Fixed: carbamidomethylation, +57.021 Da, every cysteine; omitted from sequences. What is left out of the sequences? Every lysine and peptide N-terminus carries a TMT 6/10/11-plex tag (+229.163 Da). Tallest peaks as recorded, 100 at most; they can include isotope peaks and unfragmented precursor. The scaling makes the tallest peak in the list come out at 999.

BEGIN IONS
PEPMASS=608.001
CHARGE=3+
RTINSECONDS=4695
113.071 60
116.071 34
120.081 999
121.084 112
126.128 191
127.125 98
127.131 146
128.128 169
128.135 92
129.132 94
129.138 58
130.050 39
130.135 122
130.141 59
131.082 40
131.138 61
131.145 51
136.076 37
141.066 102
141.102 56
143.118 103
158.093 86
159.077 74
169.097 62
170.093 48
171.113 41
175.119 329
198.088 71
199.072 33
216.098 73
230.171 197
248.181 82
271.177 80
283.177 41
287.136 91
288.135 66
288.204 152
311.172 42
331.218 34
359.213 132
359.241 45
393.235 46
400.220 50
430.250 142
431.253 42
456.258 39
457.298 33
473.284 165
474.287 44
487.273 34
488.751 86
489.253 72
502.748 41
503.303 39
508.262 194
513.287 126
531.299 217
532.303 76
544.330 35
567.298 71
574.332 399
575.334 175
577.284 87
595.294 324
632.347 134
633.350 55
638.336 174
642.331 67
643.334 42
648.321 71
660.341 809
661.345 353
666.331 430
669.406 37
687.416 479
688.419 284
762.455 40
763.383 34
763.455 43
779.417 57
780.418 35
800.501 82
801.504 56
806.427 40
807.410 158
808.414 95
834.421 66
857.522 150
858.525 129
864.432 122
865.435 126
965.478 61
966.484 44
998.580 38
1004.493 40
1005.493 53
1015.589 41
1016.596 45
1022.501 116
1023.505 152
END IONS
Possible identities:
* EATEFGTGILTNALR | 99%
Chemical formula: C77[13C]4H133N20[15N]O26; Explained intensity: 77%; Cleavages seen: 14 of 14; Precursor neutral mass: 1820.981 Da
Peak assignments: 120.081 (imm F); 660.341 (b4); 687.416 (y6); 574.332 (y5); 661.345 (b4 M+1); 175.119 (y1); 688.419 (y6 M+1); 531.299 (b3); 230.171 (tag ion); 126.128 (reporter ion); 575.334 (y5 M+1); 128.128 (reporter ion); 473.284 (y4); 807.410 (b5); 288.204 (y2); 857.522 (y8); 127.131 (reporter ion); 430.250 (b2); 632.347 (a4); 359.213 (b1); 858.525 (y8 M+1); 513.287 (b3-H2O); 865.435 (b6 M+1); 864.432 (b6); 130.135 (reporter ion); 1022.501 (b8); 121.084 (imm F M+1); 143.118 (int GI-CO); 141.066 (int GT-H2O); 127.125 (reporter ion); 808.414 (b5 M+1); 129.132 (reporter ion); 128.135 (reporter ion); 287.136 (int TNA); 158.093 (y1-NH3); 800.501 (y7); 271.177 (y2-NH3); 532.303 (b3 M+1); 159.077 (int GT); 216.098 (int TN); 198.088 (int TN-H2O); 642.331 (b4-H2O); 131.138 (reporter ion); 965.478 (b7); 130.141 (reporter ion); 129.138 (reporter ion); 779.417 (a5); 801.504 (y7 M+1); 633.350 (a4 M+1); 131.145 (reporter ion); 400.220 (int LTNA); 359.241 (y3); 1016.596 (y10 M+1); 966.484 (b7 M+1); 474.287 (y4 M+1); 431.253 (b2 M+1); 643.334 (b4-H2O M+1); 171.113 (int GI); 1015.589 (y10); 1004.493 (b8-H2O); 131.082 (int GT-CO); 503.303 (a3); 456.258 (y4-NH3); 669.406 (y6-H2O); 780.418 (a5 M+1); 331.218 (a1)

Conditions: Derived from Drosophila melanogaster. The proteins were cleaved with trypsin. Spectra were acquired by HCD fragmentation.